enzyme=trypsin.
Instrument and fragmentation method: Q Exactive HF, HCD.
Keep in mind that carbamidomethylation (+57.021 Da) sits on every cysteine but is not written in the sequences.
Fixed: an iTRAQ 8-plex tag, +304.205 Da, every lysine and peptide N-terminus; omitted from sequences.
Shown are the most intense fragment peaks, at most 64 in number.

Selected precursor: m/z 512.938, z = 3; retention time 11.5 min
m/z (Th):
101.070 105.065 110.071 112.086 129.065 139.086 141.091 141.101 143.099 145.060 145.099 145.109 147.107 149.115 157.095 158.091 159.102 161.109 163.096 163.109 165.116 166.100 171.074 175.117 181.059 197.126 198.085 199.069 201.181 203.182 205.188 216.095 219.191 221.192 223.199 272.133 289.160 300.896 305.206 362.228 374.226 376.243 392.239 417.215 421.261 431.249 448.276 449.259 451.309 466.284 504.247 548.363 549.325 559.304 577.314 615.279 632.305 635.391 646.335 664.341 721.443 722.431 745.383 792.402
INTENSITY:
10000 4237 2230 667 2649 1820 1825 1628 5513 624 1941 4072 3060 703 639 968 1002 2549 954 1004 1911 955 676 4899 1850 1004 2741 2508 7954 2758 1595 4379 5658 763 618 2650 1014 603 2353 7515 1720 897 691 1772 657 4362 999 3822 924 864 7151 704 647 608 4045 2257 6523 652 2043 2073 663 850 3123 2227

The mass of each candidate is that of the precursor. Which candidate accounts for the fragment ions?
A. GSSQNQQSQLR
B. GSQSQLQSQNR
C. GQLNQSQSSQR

Pick B, GSQSQLQSQNR. Matches (b and y ions) = 3 for A, 10 for B and 2 for C.

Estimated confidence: 99%
Labelled peaks:
m/z 101.070: Imm-Q
m/z 112.086: Imm-R-17
m/z 158.091: y1-17
m/z 175.117: y1
m/z 272.133: y2-17
m/z 289.160: y2
m/z 305.206: whole tag
m/z 362.228: b1
m/z 417.215: y3
m/z 421.261: a2
m/z 431.249: b2-18
m/z 449.259: b2
m/z 504.247: y4
m/z 549.325: a3
m/z 559.304: b3-18
m/z 577.314: b3
m/z 615.279: y5-17
m/z 632.305: y5
m/z 646.335: b4-18
m/z 664.341: b4
m/z 745.383: y6
m/z 792.402: b5